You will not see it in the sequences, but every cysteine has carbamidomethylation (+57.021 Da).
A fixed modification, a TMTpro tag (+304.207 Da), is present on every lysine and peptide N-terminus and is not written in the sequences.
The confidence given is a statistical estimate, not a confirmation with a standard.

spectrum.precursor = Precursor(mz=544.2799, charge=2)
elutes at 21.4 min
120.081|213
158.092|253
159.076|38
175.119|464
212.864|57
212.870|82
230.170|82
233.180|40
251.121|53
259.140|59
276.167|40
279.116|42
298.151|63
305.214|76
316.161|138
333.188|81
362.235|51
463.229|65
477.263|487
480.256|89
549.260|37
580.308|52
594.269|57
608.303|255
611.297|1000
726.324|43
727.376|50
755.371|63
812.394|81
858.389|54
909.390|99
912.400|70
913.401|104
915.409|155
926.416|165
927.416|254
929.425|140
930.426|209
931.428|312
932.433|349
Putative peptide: GDMFGTR
Certainty: 0.99
PTMs: only the fixed ones; Chemical formula: C40[13C]7H75N11[15N]2O14S; Mass error: -0.0 ppm; Explained intensity: 62%; Bond coverage: 6 of 6; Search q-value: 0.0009; Measured neutral mass: 1086.545 Da; Stretches of unproven order: none
Peak assignments:
611.297	y5
477.263	b2
175.119	y1
608.303	b3
158.092	y1-NH3
120.081	F immonium
316.161	y3-NH3
480.256	y4
333.188	y3
812.394	b5
305.214	tag ion
463.229	y4-NH3
755.371	b4
259.140	y2-NH3
594.269	y5-NH3
251.121	internal-MF-CO
580.308	a3
362.235	b1
727.376	a4
726.324	y6
279.116	internal-MF
276.167	y2
159.076	internal-GT

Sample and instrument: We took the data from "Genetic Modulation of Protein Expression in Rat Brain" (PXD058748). The sample originates from Rattus norvegicus. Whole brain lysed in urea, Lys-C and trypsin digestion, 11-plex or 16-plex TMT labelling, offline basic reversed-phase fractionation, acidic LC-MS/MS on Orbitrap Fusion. enzyme=trypsin. Spectra from Orbitrap Fusion, fragmentation method HCD.